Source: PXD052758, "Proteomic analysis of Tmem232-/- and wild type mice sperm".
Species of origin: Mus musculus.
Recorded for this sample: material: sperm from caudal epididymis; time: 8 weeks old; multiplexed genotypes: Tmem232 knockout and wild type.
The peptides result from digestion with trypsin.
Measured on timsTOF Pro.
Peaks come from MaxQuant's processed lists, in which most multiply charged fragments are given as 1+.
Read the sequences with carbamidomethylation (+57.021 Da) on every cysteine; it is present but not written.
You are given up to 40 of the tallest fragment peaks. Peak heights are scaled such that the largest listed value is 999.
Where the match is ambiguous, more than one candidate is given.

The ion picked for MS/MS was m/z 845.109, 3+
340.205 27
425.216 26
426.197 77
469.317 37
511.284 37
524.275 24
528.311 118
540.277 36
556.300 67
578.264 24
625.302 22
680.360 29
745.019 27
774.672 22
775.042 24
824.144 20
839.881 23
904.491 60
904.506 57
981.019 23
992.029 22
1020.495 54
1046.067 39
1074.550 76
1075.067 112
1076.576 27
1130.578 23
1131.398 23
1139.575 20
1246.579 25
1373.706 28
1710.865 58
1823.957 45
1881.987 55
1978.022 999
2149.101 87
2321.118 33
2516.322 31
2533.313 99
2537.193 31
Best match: SGLQGLPGLAGLHGDQGAPGPVGPAGPR
Certainty: very likely, 90%
PTMs: none; Formula: C110H177N35O34; Cleavages seen: 7 of 27; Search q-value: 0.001; Peptide ends: one end was not made by the enzyme
Identified fragments:
- 1978.022: y22
- 528.311: a6
- 2533.313: prec
- 426.197: b5-NH3
- 1074.550: y24²⁺
- 556.300: b6
- 1710.865: y19
- 904.506: y10
- 1823.957: y20
- 1046.067: y23²⁺
- 1373.706: b15
- 425.216: b5-H2O
- 981.019: y22-NH3²⁺